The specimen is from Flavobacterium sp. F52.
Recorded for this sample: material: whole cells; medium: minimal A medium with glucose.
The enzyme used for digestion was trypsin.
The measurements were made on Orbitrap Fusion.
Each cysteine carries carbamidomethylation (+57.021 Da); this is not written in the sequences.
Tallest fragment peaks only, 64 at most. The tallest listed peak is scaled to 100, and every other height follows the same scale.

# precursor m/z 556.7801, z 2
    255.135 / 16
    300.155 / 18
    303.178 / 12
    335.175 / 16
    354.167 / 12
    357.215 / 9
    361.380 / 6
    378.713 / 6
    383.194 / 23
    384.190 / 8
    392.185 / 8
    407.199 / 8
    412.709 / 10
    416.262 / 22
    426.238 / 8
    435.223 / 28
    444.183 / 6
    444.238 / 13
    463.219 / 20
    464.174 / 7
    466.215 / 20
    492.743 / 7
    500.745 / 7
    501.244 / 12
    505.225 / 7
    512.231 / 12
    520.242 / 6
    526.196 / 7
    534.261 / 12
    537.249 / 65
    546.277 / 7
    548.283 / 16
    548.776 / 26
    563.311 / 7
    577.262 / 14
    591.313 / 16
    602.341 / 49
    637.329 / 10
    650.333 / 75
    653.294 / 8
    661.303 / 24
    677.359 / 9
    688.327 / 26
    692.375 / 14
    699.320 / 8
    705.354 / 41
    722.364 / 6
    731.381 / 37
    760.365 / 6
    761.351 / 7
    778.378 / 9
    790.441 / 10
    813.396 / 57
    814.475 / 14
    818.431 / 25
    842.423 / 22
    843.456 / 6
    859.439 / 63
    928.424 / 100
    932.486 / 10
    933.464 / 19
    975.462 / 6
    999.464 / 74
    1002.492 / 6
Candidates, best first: {"IADYIAMGMK": "45%", "LADYIAMGMK": "45%"}
Leucine and isoleucine cannot be told apart here.
Annotation for the leading candidate: y8 (928.424), y6 (650.333), y9 (999.464), y5 (537.249), y7 (813.396), a4 (435.223), y4 (466.215), b4 (463.219), b3 (300.155), y3 (335.175), b7 (778.378), y7++ (407.199), b7-H2O (760.365)